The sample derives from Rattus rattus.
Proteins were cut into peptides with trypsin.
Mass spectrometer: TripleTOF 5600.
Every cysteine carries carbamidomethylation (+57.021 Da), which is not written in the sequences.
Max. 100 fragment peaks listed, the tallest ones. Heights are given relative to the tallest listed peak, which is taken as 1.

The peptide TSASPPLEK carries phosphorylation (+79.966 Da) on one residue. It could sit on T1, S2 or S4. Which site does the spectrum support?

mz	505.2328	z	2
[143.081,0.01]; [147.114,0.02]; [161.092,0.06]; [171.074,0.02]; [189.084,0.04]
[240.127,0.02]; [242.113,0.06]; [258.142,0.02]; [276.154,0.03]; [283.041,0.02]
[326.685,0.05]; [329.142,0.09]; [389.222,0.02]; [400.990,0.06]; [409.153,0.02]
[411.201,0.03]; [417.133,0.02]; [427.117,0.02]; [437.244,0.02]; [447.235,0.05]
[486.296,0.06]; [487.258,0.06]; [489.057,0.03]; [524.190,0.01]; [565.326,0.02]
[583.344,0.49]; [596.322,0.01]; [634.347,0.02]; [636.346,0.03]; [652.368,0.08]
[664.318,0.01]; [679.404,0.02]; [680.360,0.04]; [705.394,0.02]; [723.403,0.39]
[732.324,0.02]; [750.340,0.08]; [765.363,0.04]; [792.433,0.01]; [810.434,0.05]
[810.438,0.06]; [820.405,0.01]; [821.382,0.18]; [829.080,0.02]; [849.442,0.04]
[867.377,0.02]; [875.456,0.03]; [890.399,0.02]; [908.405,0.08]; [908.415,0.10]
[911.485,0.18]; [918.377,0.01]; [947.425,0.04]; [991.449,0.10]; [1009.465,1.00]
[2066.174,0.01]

Take b2 at 189.084, y6 at 750.340 and y7 at 821.382: this evidence fits S4 and not S2. y6 at 750.340, y7 at 821.382 and y8 at 908.415 can be matched with the modification on S4, but not with it on T1. Position of the modification: S4. Written out: TSAS[Phospho]PPLEK.

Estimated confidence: secure, 99%
What each peak is:
* 147.114 = y1
* 161.092 = a2
* 171.074 = b2-H2O
* 189.084 = b2
* 242.113 = b3-H2O
* 258.142 = y2-H2O
* 276.154 = y2
* 326.685 = y6-H3PO4^2+
* 329.142 = b4-H3PO4
* 411.201 = y7^2+
* 427.117 = b4
* 486.296 = y4
* 565.326 = y5-H2O
* 583.344 = y5
* 636.346 = b7-H3PO4
* 652.368 = y6-H3PO4
* 723.403 = y7-H3PO4
* 732.324 = y6-H2O
* 750.340 = y6
* 765.363 = b8-H3PO4
* 810.434 = y8-H3PO4
* 821.382 = y7
* 890.399 = y8-H2O
* 908.415 = y8
* 1009.465 = p